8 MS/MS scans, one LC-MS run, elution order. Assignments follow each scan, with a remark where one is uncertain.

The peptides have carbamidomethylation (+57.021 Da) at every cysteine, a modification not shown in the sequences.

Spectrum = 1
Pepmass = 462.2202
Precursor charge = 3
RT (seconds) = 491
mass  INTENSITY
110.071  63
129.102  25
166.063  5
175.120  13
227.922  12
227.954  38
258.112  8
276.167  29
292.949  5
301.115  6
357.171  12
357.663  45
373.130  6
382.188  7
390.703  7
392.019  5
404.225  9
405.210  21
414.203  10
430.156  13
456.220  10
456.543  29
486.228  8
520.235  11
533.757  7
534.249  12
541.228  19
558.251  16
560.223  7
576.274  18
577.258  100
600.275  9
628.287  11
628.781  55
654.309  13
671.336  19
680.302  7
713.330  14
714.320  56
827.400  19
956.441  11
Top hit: KGDQELHGDQ(deam)TR
Probability correct: 98%
PTMs: deamidation on Q10; Precursor mass error: +0.6 ppm; Residues the ladder does not order: D3-Q4
Peak identities:
m/z 175.120: y1
m/z 276.167: y2
m/z 405.210: y3
m/z 520.235: y4
m/z 577.258: y5
m/z 714.320: y6
m/z 357.663: y6^2+
m/z 827.400: y7
m/z 414.203: y7^2+
m/z 956.441: y8
m/z 600.275: y10^2+
m/z 628.781: y11^2+
m/z 558.251: b5
m/z 671.336: b6
m/z 560.223: y5-NH3
m/z 533.757: y9-H2O^2+
m/z 534.249: y9-NH3^2+
m/z 541.228: b5-NH3
m/z 654.309: b6-NH3
m/z 456.220: parent-H2O^3+
m/z 456.543: parent-NH3^3+
m/z 301.115: int(GDQ)
m/z 430.156: int(GDQE)
m/z 110.071: immonium H

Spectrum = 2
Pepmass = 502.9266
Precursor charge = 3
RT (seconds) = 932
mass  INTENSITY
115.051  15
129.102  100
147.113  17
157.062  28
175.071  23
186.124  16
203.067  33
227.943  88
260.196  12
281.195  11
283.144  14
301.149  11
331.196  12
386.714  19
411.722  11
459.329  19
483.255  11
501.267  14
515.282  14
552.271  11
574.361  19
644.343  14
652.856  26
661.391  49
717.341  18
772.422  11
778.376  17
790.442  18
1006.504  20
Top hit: SDGKISEQ(deam)SDAKLK
Probability correct: 99%
PTMs: deamidation on Q8; Precursor mass error: +0.4 ppm; Residues the ladder does not order: S1-D2, G3-I5, S6-E7, A11-K12
Peak identities:
m/z 147.113: y1
m/z 260.196: y2
m/z 459.329: y4
m/z 574.361: y5
m/z 661.391: y6
m/z 331.196: y6^2+
m/z 790.442: y7
m/z 1006.504: y9
m/z 652.856: y12^2+
m/z 203.067: b2
m/z 501.267: b5
m/z 717.341: b7
m/z 129.102: y1-H2O
m/z 772.422: y7-H2O
m/z 386.714: y7-H2O^2+
m/z 644.343: y12-NH3^2+
m/z 483.255: b5-H2O
m/z 175.071: a2
m/z 186.124: int(GK)
m/z 301.149: int(DGK)

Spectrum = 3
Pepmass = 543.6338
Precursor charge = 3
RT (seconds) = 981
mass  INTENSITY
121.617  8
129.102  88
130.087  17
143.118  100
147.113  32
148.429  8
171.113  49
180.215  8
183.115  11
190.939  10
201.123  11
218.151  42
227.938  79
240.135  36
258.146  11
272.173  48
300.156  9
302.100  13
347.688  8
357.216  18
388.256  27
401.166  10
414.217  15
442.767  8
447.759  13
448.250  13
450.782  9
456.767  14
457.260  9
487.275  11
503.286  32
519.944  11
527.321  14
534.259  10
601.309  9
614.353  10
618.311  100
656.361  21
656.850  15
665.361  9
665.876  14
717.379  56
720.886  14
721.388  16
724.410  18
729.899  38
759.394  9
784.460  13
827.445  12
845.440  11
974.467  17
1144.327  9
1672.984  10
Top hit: AVEKVEKQVN(deam)DAVAK
Probability correct: 99%
PTMs: deamidation on N10; Precursor mass error: +0.9 ppm; Residues the ladder does not order: A1-V2, K4-V5
Peak identities:
m/z 147.113: y1
m/z 218.151: y2
m/z 388.256: y4
m/z 503.286: y5
m/z 618.311: y6
m/z 717.379: y7
m/z 845.440: y8
m/z 487.275: y9^2+
m/z 729.899: y13^2+
m/z 171.113: b2
m/z 300.156: b3
m/z 527.321: b5
m/z 656.361: b6
m/z 784.460: b7
m/z 456.767: b8^2+
m/z 656.850: b12^2+
m/z 129.102: y1-H2O
m/z 130.087: y1-NH3
m/z 201.123: y2-NH3
m/z 414.217: y8-H2O^2+
m/z 720.886: y13-H2O^2+
m/z 721.388: y13-NH3^2+
m/z 447.759: b8-H2O^2+
m/z 448.250: b8-NH3^2+
m/z 143.118: a2
m/z 240.135: int(EK-H2O)
m/z 258.146: int(EK)
m/z 302.100: int(N(deam)DA)
m/z 357.216: int(VEK)
m/z 401.166: int(VN(deam)DA)

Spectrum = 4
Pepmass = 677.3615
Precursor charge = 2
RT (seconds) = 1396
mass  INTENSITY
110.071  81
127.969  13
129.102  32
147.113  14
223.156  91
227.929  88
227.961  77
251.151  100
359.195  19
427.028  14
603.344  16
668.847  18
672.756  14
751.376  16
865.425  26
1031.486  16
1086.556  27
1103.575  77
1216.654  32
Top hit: HLNATVN(deam)NLQTK
Probability correct: 85%
PTMs: deamidation on N7; Precursor mass error: +2.7 ppm; Residues the ladder does not order: N3-N7, L9-T11
Peak identities:
m/z 147.113: y1
m/z 603.344: y5
m/z 1103.575: y10
m/z 1216.654: y11
m/z 251.151: b2
m/z 751.376: b7
m/z 865.425: b8
m/z 129.102: y1-H2O
m/z 359.195: y3-NH3
m/z 1086.556: y10-NH3
m/z 223.156: a2
m/z 668.847: parent-NH3^2+
m/z 110.071: immonium H

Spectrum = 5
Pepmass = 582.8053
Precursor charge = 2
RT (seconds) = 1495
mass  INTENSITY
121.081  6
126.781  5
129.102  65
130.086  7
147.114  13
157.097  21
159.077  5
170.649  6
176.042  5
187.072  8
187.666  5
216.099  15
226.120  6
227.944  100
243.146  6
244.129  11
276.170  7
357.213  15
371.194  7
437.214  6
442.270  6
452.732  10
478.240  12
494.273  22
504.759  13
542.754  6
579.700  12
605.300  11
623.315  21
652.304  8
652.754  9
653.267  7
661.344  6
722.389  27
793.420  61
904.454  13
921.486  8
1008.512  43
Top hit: GVSQAVEHIN(-nh3)K
Probability correct: 70%
Peak identities:
m/z 147.114: y1
m/z 357.213: y3
m/z 494.273: y4
m/z 623.315: y5
m/z 722.389: y6
m/z 793.420: y7
m/z 1008.512: y9
m/z 504.759: y9^2+
m/z 157.097: b2
m/z 244.129: b3
m/z 921.486: b9
m/z 130.086: y1-NH3
m/z 605.300: y5-H2O
m/z 226.120: b3-H2O
m/z 904.454: b9-NH3
m/z 452.732: b9-NH3^2+
m/z 129.102: a2
m/z 216.099: int(SQ)
m/z 437.214: int(AVEH)

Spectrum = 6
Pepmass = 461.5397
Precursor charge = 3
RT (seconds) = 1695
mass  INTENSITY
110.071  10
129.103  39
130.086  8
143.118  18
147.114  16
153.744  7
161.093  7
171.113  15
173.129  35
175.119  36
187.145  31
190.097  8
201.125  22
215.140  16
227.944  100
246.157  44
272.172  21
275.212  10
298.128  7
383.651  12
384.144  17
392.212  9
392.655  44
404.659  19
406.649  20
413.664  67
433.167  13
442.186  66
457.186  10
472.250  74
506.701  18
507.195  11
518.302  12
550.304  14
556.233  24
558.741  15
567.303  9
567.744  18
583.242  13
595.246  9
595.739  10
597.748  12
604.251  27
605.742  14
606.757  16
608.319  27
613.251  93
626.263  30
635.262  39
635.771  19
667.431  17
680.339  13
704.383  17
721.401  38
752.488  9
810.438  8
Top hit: LGTVADCGVPEAR, carrying a calcium ion in place of two protons (+37.947 Da) at an undetermined site
Probability correct: 90%
Peak identities:
m/z 175.119: y1
m/z 246.157: y2
m/z 472.250: y4
m/z 506.701: y9^2+
m/z 556.233: y10^2+
m/z 606.757: y11^2+
m/z 635.262: y12^2+
m/z 171.113: b2
m/z 595.246: b6
m/z 597.748: y11-H2O^2+
m/z 626.263: y12-H2O^2+
m/z 143.118: a2

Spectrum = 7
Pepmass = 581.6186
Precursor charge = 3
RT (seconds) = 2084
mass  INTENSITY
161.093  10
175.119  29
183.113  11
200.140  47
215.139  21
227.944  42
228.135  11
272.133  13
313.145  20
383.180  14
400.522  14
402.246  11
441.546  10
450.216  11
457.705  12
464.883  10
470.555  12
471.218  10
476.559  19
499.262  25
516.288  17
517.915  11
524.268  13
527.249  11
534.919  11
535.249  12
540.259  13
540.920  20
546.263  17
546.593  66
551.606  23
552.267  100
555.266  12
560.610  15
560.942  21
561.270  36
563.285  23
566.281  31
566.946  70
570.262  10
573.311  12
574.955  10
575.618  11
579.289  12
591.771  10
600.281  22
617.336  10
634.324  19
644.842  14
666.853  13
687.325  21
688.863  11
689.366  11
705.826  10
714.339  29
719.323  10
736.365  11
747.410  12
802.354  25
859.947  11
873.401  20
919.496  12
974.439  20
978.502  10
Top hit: NLDIERPTYTNLNR plus an aluminium ion in place of three protons (+23.958 Da), site not determined
Probability correct: 90%
Peak identities:
m/z 175.119: y1
m/z 402.246: y3
m/z 516.288: y4
m/z 617.336: y5
m/z 978.502: y8
m/z 688.863: y11^2+
m/z 228.135: b2
m/z 383.180: b6^2+
m/z 272.133: y2-NH3
m/z 499.262: y4-NH3
m/z 200.140: a2
m/z 575.618: parent-H2O^3+
m/z 689.366: y11^2+ 13C

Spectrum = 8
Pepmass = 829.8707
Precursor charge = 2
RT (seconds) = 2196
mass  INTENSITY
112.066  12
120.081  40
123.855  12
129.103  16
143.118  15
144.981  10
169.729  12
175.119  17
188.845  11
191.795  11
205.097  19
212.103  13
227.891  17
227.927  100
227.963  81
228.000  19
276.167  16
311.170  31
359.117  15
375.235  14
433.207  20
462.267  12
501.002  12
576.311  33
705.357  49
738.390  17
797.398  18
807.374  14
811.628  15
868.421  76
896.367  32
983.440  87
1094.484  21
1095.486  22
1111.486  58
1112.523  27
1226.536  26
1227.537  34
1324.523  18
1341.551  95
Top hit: FGIDDQDYQ(deam)NSVTR
Probability correct: 95%
PTMs: deamidation on Q9; Precursor mass error: +2.9 ppm; Residues the ladder does not order: F1-G2
Peak identities:
m/z 175.119: y1
m/z 276.167: y2
m/z 375.235: y3
m/z 462.267: y4
m/z 576.311: y5
m/z 705.357: y6
m/z 868.421: y7
m/z 983.440: y8
m/z 1111.486: y9
m/z 1226.536: y10
m/z 1341.551: y11
m/z 205.097: b2
m/z 433.207: b4
m/z 1094.484: y9-NH3
m/z 1324.523: y11-NH3
m/z 120.081: immonium F
m/z 1095.486: y9-NH3 13C
m/z 1227.537: y10 13C

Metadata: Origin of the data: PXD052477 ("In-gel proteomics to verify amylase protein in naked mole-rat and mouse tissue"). The study's record names Mus musculus and Heterocephalus glaber. The study asks how naked mole-rat hearts handle glycogen under anoxia and whether amylase protein is present in naked mole-rat and mouse organs. Heart, liver and brain homogenates from both species were separated by SDS-PAGE, and bands in the expected amylase size ranges were excised and analysed by proteomics to verify amylase. Sample details: extract: in-gel tryptic digest. The peptides result from digestion with trypsin. Acquisition: HCD on Orbitrap Exploris 480.